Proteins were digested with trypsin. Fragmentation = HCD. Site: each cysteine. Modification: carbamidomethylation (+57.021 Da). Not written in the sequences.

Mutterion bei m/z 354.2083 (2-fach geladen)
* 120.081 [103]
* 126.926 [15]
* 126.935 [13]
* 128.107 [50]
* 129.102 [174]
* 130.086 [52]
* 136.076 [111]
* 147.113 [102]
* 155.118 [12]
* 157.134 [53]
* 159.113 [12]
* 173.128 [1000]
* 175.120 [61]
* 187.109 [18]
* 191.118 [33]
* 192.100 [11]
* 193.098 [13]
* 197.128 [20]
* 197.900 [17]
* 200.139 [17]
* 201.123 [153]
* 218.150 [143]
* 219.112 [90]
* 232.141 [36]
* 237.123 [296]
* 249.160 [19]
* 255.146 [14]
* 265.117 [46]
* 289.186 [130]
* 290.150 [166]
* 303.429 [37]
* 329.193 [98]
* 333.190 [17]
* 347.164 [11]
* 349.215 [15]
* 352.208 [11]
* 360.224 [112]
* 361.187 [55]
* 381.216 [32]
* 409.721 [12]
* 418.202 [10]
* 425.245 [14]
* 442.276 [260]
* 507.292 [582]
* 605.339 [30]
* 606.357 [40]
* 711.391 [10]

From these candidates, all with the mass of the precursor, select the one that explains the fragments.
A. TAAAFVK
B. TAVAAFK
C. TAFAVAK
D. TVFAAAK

Option D. Matched b and y fragment ions: 2 for A, 2 for B, 3 for C and 7 for D.

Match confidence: 99%
Ion assignments: 147.113 -> y1+, 218.150 -> y2+, 289.186 -> y3+, 360.224 -> y4+, 507.292 -> y5+, 606.357 -> y6+, 201.123 -> b2+, 129.102 -> y1-H2O+, 130.086 -> y1-NH3+, 200.139 -> y2-H2O+, 173.128 -> a2+, 191.118 -> int(FA-CO), 219.112 -> int(FA), 290.150 -> int(FAA), 361.187 -> int(FAAA), 120.081 -> F immonium